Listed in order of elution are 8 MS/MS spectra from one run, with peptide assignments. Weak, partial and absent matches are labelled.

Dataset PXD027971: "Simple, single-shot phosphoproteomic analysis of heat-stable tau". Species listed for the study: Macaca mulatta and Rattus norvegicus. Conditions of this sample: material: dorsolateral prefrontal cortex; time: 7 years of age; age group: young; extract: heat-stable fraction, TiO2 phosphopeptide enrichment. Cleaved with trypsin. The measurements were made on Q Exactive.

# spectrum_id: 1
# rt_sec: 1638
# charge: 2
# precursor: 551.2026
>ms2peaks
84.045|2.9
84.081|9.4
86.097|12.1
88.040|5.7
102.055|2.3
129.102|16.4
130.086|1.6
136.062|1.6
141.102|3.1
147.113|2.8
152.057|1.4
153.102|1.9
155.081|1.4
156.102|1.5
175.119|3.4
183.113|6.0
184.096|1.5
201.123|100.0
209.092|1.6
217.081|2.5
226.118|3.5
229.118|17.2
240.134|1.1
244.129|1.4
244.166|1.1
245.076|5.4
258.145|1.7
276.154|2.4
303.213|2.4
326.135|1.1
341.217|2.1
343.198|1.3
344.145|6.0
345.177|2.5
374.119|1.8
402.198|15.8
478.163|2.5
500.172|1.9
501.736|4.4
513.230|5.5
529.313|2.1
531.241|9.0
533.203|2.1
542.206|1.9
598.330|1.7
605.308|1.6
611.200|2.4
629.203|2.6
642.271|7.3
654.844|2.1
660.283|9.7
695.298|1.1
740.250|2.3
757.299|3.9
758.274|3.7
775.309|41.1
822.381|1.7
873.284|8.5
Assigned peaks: a2 at 201.12, y7-H3PO4 at 775.31, b2 at 229.12, y1-H2O at 129.10, y4-H3PO4 at 402.20, immonium L/I at 86.10, y6-H3PO4 at 660.28, immonium K-NH3 at 84.08, y5-H3PO4 at 531.24, y7 at 873.28, b3 at 344.15, a1 at 88.04, internal-DE at 245.08, immonium E-H2O at 84.05, y1 at 147.11, y3-H3PO4 at 345.18, internal-DE-CO at 217.08, y5-H2O at 611.20, y2 at 276.15, y6-H2O at 740.25, immonium E at 102.06, y4 at 500.17, internal-DEE at 374.12, y2-H2O at 258.15, y1-NH3 at 130.09, b3-H2O at 326.14
Top hit: DLDEEGS[Phospho]EK
Certainty: 99%
Lower-ranked matches: n/a
Protein match: 17S U2 SnRNP complex component HTATSF1 (EGK_20983, A0A8J8XPK0)
Neutral mass: 1100.391 Da

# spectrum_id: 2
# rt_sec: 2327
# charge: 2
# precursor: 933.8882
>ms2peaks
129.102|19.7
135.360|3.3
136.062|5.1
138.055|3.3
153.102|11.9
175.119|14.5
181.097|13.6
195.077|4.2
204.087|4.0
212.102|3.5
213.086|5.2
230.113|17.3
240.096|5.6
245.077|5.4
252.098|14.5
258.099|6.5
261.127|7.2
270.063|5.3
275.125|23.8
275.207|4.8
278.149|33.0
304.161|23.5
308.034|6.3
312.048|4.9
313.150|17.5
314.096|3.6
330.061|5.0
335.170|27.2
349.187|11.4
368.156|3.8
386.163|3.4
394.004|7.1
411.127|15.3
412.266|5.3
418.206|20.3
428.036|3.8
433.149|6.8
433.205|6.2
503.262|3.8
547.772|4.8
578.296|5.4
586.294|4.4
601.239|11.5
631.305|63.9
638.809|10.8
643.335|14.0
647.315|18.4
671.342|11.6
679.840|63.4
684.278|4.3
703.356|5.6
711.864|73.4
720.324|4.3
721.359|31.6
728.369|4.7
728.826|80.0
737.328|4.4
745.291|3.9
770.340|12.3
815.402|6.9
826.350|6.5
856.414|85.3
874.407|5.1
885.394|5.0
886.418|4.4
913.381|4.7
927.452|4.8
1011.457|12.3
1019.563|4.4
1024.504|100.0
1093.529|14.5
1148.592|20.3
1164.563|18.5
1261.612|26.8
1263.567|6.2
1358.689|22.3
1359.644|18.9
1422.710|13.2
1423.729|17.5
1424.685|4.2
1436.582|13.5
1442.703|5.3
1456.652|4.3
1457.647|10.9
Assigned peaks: y9 at 1024.50, y7 at 856.41, y13 2+ at 728.83, y5 at 631.31, y13-H3PO4 2+ at 679.84, y12-H3PO4 at 1261.61, y2 at 304.16, y11-H3PO4 at 1164.56, b3-H3PO4 at 313.15, b2 at 230.11, b3 at 411.13, y1 at 175.12, y10-H3PO4 at 1093.53, y14-H3PO4 2+ at 770.34, internal-PPAS[Phospho]PA at 601.24, internal-PPAS[Phospho] at 433.15, y3 at 433.21, b6-H3PO4 at 578.30, b2-NH3 at 213.09, y8 at 927.45, b9-H3PO4 at 913.38, y13 at 1456.65, b7-H3PO4 at 745.29, b2-H2O at 212.10
Top hit: TQT[Phospho]PPAS[Phospho]PAPQPTEER
Certainty: 99%
Lower-ranked matches: n/a
Protein match: Src substrate cortactin (CTTN, A0A1D5RDP4)
Neutral mass: 1865.762 Da

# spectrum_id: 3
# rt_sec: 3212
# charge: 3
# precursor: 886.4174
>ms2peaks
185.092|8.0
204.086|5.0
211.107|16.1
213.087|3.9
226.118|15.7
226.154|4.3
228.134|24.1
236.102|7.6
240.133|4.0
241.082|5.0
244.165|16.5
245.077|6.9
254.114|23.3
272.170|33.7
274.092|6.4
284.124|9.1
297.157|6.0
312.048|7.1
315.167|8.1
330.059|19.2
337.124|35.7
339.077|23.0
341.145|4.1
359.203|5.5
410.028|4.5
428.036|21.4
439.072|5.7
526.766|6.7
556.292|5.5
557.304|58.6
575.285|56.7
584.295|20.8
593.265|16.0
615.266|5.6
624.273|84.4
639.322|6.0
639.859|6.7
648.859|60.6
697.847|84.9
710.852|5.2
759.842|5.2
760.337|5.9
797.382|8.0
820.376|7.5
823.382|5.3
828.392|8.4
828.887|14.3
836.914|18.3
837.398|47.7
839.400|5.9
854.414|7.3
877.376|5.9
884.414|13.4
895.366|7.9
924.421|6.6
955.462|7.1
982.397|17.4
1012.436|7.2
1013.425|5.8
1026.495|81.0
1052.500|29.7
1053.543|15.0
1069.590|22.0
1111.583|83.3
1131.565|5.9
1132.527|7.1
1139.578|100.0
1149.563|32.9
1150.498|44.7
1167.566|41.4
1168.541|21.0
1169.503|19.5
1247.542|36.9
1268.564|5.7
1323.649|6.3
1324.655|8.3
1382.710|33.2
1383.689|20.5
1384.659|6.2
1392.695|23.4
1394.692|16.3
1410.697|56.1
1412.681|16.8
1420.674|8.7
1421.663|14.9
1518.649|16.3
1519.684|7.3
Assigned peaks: b12 at 1139.58, y13 2+ at 624.27, a12 at 1111.58, b11 at 1026.50, y5 at 557.30, y13-H3PO4 2+ at 575.29, b15 at 1410.70, y13 at 1247.54, y2 at 272.17, y13-H3PO4 at 1149.56, internal-NI at 228.13, b15-H2O at 1392.70, y10 at 982.40, y16 at 1518.65, b3-H2O at 226.12, y10-H3PO4 at 884.41, y16-H3PO4 at 1420.67, internal-SP at 185.09, y9-H3PO4 at 797.38, y9 at 895.37, y11-H3PO4 at 955.46, y13-H2O 2+ at 615.27, y3 at 359.20
Top hit: ATASPRPSSGNIPSSPPASGGGS[Phospho]PTSPR
Certainty: 90%
Lower-ranked matches: n/a
Protein match: Bridging integrator 2 (BIN2, A0A5F8A1A6)
Neutral mass: 2656.230 Da

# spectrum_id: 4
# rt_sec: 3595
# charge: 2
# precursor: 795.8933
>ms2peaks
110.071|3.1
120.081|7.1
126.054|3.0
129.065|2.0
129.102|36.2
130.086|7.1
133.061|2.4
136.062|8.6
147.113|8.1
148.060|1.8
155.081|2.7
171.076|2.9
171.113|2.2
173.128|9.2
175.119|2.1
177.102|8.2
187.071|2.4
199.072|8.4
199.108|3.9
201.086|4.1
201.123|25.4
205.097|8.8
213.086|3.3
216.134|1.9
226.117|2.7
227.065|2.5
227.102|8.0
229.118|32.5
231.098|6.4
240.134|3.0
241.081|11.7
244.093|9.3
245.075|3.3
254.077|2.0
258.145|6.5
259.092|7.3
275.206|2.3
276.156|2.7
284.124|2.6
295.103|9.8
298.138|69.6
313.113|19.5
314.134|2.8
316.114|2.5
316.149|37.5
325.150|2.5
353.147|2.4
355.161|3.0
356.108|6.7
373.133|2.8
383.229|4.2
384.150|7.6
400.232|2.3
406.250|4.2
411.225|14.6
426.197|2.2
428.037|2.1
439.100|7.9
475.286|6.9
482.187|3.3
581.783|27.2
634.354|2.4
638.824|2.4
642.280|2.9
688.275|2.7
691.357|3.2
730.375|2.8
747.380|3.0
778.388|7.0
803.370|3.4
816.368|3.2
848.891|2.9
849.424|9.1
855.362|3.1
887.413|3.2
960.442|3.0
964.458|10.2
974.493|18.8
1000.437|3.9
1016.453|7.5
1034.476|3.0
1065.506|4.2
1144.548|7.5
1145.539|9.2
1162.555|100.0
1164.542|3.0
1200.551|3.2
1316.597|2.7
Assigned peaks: y11 at 1162.56, b3-H2O at 298.14, b3 at 316.15, y1-H2O at 129.10, b2 at 229.12, y11 2+ at 581.78, a2 at 201.12, b4-H2O at 411.23, y9 at 964.46, y11-NH3 at 1145.54, y8 at 849.42, y1 at 147.11, y11-H2O at 1144.55, y1-NH3 at 130.09, y7 at 778.39, y4 at 475.29, y2-H2O at 258.15, y10 at 1065.51, internal-AE at 201.09, internal-PT at 199.11, y6 at 691.36, internal-PTD at 314.13, y2 at 276.16, internal-DA at 187.07, internal-PT-CO at 171.11
Top hit: DLSIPTDASSEKAEK
Certainty: 99%
Lower-ranked matches: n/a
Neutral mass: 1589.772 Da

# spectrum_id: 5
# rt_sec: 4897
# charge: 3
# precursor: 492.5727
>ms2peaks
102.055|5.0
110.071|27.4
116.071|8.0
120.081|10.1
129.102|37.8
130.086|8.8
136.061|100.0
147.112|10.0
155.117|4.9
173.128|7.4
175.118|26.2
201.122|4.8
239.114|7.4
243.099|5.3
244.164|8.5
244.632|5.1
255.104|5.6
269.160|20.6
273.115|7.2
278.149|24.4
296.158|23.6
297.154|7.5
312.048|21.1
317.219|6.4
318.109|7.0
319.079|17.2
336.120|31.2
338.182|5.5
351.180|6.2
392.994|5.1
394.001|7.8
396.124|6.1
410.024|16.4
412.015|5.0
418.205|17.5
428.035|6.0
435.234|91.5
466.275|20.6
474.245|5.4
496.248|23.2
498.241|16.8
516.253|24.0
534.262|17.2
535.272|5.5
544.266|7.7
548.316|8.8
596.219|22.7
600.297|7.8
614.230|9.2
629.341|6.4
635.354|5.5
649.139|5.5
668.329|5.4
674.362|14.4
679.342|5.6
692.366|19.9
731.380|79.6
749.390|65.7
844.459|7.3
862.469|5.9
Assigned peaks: y3 at 435.23, y7-H2O at 731.38, y7 at 749.39, immonium H at 110.07, y1 at 175.12, internal-PPT-H2O at 278.15, b5-H3PO4 at 516.25, internal-PPT at 296.16, b5-H2O at 596.22, y6 at 692.37, y3-NH3 at 418.21, b2 at 319.08, y6-H2O at 674.36, b5 at 614.23, y4 at 548.32, internal-SL-CO at 173.13, y8-H2O at 844.46, b6-H3PO4 at 629.34, y8 at 862.47, y5 at 635.35, y2 at 338.18, internal-SL at 201.12
Top hit: HT[Phospho]PPTIGGSLPYR
Certainty: 98%
Lower-ranked matches: n/a
Neutral mass: 1474.696 Da

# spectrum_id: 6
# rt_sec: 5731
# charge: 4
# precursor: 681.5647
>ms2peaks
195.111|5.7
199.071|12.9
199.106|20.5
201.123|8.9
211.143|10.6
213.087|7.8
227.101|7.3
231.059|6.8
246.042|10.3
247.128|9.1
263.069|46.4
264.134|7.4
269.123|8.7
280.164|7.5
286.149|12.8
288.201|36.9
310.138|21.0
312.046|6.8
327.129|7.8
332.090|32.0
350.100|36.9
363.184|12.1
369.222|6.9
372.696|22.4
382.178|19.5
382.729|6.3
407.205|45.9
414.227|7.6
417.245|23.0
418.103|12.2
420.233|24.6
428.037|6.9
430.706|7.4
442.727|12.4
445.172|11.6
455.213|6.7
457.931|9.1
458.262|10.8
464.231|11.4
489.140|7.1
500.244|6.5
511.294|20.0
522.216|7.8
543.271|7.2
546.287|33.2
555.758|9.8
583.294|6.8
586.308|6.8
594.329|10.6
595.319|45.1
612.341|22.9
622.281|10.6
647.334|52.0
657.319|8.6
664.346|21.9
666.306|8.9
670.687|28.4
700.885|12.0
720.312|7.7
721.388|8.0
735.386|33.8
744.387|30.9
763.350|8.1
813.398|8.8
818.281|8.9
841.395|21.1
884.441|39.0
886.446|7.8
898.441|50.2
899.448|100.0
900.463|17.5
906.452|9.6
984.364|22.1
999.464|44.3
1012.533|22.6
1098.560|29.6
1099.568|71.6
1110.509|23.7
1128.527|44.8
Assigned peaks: y5 at 647.33, y7-H3PO4 2+ at 407.21, b5-NH3 at 595.32, y9-H3PO4 at 999.46, y8-H3PO4 at 884.44, y2 at 288.20, y4 at 546.29, y6 at 744.39, y3 at 417.25, b5 at 612.34, y6 2+ at 372.70, b4 at 511.29, b2 at 286.15, y8-H3PO4 2+ at 442.73, b5-H2O at 594.33, y7-H3PO4 at 813.40, b2-NH3 at 269.12, internal-PIED at 455.21, y9-H3PO4 2+ at 500.24
Top hit: ERPKTPPSNLS[Phospho]PIEDAS[Phospho]PTEELR
Certainty: 75%
Lower-ranked matches: ERPKTPPS[Phospho]NLSPIEDAS[Phospho]PTEELR [20%]
Neutral mass: 2722.230 Da
Probable co-eluting peptide: DM[Oxidation]SLYASLTSEK/2 at m/z 680.82, with b2 at 263.07, b3 at 350.10, y3 at 363.18, y4 at 464.23, y6 at 664.35, y7 at 735.39, y10 at 1098.56

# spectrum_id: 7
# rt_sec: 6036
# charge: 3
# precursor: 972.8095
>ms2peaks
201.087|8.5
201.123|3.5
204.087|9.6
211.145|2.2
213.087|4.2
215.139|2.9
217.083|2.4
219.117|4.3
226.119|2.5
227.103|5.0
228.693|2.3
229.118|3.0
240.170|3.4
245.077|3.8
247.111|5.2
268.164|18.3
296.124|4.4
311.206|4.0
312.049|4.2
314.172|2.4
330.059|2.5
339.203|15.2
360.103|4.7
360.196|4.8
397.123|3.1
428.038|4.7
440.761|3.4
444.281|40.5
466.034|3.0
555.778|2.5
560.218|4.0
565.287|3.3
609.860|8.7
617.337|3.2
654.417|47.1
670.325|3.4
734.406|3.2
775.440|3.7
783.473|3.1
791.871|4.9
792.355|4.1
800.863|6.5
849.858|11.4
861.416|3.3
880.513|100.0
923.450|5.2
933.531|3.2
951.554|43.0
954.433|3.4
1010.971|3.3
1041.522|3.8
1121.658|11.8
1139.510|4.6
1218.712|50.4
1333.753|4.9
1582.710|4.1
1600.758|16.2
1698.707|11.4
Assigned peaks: y8 at 880.51, y12 at 1218.71, y6 at 654.42, y9 at 951.55, y4 at 444.28, internal-PGL at 268.16, b15-H3PO4 at 1600.76, internal-PGLA at 339.20, y11 at 1121.66, b15 at 1698.71, b15 2+ at 849.86, y12 2+ at 609.86, b2 at 201.09, b15-H3PO4 2+ at 800.86, internal-PE at 227.10, y13 at 1333.75, internal-DED at 360.10, b10 at 1139.51, internal-DP at 213.09, b14 2+ at 792.36, internal-DE at 245.08, b10-H3PO4 at 1041.52, internal-SL at 201.12, y8 2+ at 440.76, y9-H2O at 933.53, y7 at 783.47, internal-LD at 229.12, b3 at 314.17, internal-SE at 217.08, internal-PL at 211.15
Top hit: AELKKGS[Phospho]SEESLDEDPGLAPEPLPTVK
Certainty: 45%
Lower-ranked matches: AELKKGSS[Phospho]EESLDEDPGLAPEPLPTVK [40%]; AELKKGSSEES[Phospho]LDEDPGLAPEPLPTVK [5%]
Neutral mass: 2915.407 Da

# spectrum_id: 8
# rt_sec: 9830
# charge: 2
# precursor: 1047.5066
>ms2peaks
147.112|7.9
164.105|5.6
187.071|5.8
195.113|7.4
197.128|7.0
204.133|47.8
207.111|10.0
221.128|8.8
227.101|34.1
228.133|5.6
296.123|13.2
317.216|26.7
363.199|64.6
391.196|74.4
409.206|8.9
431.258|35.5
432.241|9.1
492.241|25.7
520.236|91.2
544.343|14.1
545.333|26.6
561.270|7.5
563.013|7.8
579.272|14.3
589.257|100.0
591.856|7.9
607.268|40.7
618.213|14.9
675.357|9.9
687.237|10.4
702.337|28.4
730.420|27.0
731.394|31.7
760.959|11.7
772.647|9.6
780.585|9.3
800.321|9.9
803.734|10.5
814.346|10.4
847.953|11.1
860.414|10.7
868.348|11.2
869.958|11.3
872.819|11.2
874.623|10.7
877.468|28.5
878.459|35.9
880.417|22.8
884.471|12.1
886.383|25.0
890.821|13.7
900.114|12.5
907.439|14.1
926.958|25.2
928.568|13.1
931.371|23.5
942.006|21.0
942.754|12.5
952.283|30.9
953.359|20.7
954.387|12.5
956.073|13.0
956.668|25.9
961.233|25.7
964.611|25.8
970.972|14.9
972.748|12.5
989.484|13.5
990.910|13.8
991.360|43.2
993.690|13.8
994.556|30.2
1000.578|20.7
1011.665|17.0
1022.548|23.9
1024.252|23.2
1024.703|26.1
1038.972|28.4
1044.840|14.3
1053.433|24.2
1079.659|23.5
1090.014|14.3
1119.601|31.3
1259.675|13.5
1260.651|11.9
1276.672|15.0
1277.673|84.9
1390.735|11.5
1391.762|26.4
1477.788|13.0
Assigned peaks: b5-H3PO4 at 520.24, b4-H3PO4 at 391.20, y2 at 204.13, b6-H3PO4 at 607.27, y4 at 431.26, y8 at 877.47, y3 at 317.22, y12 at 1276.67, b5 at 618.21, y5 at 544.34, b6-H2O at 687.24, b2-H2O at 207.11, b7-H2O at 800.32, y1 at 147.11, a2 at 197.13
Top hit: [Gln->pyro-Glu]-QLS[Phospho]PESLGTLQFGELNLGK
Certainty: 95%
Lower-ranked matches: n/a
Neutral mass: 2092.999 Da